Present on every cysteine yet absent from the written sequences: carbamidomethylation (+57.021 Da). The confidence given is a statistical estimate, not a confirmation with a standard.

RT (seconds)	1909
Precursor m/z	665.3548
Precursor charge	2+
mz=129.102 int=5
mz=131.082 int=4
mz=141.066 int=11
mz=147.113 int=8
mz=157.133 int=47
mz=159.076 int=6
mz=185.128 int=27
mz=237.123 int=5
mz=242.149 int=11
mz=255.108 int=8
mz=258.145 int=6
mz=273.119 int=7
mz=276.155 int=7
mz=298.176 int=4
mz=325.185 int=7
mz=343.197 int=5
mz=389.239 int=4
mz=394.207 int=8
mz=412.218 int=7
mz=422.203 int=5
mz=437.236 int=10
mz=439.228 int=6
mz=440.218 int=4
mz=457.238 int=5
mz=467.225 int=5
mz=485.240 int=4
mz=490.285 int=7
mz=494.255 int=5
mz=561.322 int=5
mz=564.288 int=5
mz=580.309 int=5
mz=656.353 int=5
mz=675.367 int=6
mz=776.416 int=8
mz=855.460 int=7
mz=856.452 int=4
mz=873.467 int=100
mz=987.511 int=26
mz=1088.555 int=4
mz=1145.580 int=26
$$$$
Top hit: ALGTNPTNATIEK
Confidence: almost certain
Chemical formula: C56H96N16O21
Monoisotopic mass: 1328.6936 Da
Precursor mass error: +1.1 ppm
Protein: Myosin light chain alkali (A0A7M7HFB4)
Position in protein: 38-50
Observed mass: 1328.695 Da
Order not shown by the fragments: A1-L2
Peak labels: 147.113 (y1); 276.155 (y2); 389.239 (y3); 490.285 (y4); 561.322 (y5); 675.367 (y6); 776.416 (y7); 873.467 (y8); 437.236 (y8^2); 987.511 (y9); 494.255 (y9^2); 1088.555 (y10); 1145.580 (y11); 185.128 (b2); 242.149 (b3); 343.197 (b4); 457.238 (b5); 129.102 (y1-H2O); 258.145 (y2-H2O); 855.460 (y8-H2O); 564.288 (y11-H2O^2); 325.185 (b4-H2O); 439.228 (b5-H2O); 440.218 (b5-NH3); 157.133 (a2); 656.353 (parent-H2O^2); 131.082 (internal GT-CO); 141.066 (internal GT-H2O); 159.076 (internal GT); 255.108 (internal GTN-H2O); 273.119 (internal GTN)

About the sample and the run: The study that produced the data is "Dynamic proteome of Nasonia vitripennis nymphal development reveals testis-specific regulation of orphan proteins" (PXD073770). Organism(s): Nasonia vitripennis. The peptides result from digestion with trypsin. The instrument was Q Exactive HF.